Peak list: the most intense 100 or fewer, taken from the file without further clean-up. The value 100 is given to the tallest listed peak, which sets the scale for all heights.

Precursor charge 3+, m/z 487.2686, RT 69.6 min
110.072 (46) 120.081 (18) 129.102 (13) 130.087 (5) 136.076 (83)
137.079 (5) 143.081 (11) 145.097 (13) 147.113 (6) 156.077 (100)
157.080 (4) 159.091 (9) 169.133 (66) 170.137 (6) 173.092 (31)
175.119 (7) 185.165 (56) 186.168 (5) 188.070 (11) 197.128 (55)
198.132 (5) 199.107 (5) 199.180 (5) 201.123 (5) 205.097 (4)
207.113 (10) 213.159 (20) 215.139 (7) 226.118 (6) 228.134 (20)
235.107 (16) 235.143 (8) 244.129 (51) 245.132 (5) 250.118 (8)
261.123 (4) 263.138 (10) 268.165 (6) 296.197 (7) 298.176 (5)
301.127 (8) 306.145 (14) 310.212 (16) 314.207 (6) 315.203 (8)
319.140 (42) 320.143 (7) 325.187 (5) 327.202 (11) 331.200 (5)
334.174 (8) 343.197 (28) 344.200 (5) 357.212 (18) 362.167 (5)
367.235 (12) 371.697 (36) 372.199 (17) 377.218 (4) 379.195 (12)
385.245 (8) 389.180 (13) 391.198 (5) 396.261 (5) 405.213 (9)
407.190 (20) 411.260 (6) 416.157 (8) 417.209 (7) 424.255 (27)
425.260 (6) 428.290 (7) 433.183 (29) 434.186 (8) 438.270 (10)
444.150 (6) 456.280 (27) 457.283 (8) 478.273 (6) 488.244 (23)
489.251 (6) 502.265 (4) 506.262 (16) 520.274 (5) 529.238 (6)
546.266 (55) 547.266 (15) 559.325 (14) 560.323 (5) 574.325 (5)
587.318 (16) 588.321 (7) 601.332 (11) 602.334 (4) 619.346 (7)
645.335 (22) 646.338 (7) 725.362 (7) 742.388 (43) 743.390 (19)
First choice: VITAAYVPVINYH
Probability: 99%
Molecular formula: C70H106N16O18
Precursor mass error: -2.1 ppm
Bond coverage: 11 of 12
Organism: Drosophila melanogaster
Precursor neutral mass: 1458.784 Da
Termini: one end was not made by the enzyme
Residues the ladder does not order: V1-I2
Ion assignments:
110.07 → immonium H
136.08 → immonium Y
137.08 → immonium Y 13C
143.08 → int. AA
145.10 → int. TA-CO
156.08 → y1
157.08 → y1 13C
169.13 → int. VP-CO
170.14 → int. VP-CO 13C
173.09 → int. TA
185.17 → a2
186.17 → a2 13C
197.13 → int. VP
198.13 → int. VP 13C
207.11 → int. AY-CO
213.16 → b2
215.14 → int. IT
226.12 → int. TAA-H2O
228.13 → int. IN
235.11 → int. AY
235.14 → int. YV-CO
244.13 → int. TAA
245.13 → int. TAA 13C
263.14 → int. YV
296.20 → b3-H2O
301.13 → y2-H2O
306.15 → int. AAY
310.21 → int. PVI
314.21 → b3
319.14 → y2
320.14 → y2 13C
327.20 → int. VIN
334.17 → int. AYV
357.21 → int. ITAA
367.24 → b4-H2O
371.70 → y6^2
372.20 → y6^2 13C
385.25 → b4
391.20 → int. INY
405.21 → int. AAYV
407.19 → int. TAAY
416.16 → y3-NH3
424.26 → int. PVIN
425.26 → int. PVIN 13C
433.18 → y3
434.19 → y3 13C
438.27 → b5-H2O
456.28 → b5
457.28 → b5 13C
529.24 → y4-NH3
546.27 → y4
547.27 → y4 13C
587.32 → int. PVINY
588.32 → int. PVINY 13C
601.33 → b6-H2O
602.33 → b6-H2O 13C
619.35 → b6
645.34 → y5
646.34 → y5 13C
725.36 → y6-NH3
742.39 → y6
743.39 → y6 13C

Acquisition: This sample is of Drosophila melanogaster origin. For digestion, trypsin was used. The measurements used Q Exactive as the mass spectrometer and HCD for fragmentation.